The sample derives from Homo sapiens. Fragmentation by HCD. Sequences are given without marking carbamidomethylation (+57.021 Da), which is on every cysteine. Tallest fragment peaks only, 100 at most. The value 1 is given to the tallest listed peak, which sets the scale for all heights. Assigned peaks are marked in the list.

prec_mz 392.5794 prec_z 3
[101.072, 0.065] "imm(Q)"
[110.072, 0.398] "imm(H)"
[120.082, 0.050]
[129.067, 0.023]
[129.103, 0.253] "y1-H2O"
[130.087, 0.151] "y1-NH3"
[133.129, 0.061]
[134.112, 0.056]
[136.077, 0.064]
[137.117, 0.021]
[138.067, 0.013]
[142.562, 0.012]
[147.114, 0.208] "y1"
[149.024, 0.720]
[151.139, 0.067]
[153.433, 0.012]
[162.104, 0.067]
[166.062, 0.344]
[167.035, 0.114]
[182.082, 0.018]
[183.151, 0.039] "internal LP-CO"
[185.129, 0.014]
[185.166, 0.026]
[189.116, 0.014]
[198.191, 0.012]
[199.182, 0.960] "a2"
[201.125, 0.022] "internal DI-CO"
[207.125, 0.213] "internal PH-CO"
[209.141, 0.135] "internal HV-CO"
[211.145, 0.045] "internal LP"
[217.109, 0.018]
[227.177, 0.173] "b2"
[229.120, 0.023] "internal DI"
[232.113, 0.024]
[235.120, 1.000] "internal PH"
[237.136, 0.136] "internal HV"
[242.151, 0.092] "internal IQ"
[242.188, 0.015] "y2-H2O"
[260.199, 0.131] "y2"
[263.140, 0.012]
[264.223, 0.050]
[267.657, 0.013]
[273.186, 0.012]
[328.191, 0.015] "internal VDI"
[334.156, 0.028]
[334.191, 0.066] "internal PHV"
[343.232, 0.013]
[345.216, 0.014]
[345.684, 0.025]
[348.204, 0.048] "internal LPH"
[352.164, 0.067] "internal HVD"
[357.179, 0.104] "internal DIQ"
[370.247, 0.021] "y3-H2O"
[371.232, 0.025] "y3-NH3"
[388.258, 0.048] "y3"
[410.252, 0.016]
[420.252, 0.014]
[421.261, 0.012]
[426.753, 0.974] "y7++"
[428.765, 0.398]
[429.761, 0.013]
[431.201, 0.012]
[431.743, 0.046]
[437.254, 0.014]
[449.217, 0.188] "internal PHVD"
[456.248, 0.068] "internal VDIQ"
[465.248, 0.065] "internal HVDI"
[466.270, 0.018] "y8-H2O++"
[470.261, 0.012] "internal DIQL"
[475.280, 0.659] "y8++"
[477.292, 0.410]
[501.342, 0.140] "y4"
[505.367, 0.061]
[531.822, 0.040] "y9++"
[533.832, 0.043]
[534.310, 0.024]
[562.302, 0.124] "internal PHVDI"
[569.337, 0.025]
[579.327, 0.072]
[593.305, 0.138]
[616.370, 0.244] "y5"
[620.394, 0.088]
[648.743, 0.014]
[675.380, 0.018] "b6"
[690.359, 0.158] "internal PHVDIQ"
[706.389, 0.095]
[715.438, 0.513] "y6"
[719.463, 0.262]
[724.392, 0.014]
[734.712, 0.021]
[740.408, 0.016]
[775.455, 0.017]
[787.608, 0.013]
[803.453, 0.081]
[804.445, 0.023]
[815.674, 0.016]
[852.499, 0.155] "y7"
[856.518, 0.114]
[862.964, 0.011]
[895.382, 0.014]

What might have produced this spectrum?
ILPHVDIQLK [0.99]

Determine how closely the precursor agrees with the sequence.
The expected m/z is 392.5764, making the error +7.6 ppm.

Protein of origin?
Isocitrate dehydrogenase [NADP], mitochondrial (IDH2, P48735), residues 71 to 80.

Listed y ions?
y1, y2, y3, y4, y5, y6, y7, y8 and y9.